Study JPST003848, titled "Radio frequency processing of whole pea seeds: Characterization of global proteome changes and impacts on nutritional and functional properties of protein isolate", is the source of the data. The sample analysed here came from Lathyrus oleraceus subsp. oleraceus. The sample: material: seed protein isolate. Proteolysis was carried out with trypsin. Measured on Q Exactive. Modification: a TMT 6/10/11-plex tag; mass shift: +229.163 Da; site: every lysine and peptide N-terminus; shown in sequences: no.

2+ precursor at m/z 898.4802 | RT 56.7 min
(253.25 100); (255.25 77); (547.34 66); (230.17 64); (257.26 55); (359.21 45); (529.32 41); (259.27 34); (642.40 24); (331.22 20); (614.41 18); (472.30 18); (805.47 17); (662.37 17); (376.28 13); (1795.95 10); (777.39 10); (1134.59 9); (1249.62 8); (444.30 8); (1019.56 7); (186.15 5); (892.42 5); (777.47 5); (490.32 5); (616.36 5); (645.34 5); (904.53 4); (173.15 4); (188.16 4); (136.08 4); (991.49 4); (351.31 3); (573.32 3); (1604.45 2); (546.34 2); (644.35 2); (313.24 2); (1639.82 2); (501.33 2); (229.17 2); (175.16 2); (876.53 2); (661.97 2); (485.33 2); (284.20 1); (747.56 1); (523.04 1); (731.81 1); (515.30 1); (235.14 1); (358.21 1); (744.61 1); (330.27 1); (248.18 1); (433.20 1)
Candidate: ELGLYVDDN[+0.9840]GNK, probability 0.99
Calculated mass: 1794.9405 Da | Error: +3.0 ppm | Share of listed intensity explained: 58% | Bond coverage: 11 of 11 | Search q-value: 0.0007 | Organism: Pisum sativum | Order not fixed by the main ion series: none
Peak identities: 376.28 -> y1 | 490.32 -> y2 | 547.34 -> y3 | 662.37 -> y4 | 777.39 -> y5 | 892.42 -> y6 | 991.49 -> y7 | 359.21 -> b1 | 472.30 -> b2 | 529.32 -> b3 | 642.40 -> b4 | 805.47 -> b5 | 904.53 -> b6 | 1019.56 -> b7 | 1134.59 -> b8 | 1249.62 -> b9 | 644.35 -> y4-H2O | 645.34 -> y4-NH3 | 331.22 -> a1 | 444.30 -> a2 | 501.33 -> a3 | 614.41 -> a4 | 777.47 -> a5 | 876.53 -> a6 | 1795.95 -> p | 284.20 -> internal LGL | 136.08 -> imm(Y) | 230.17 -> whole tag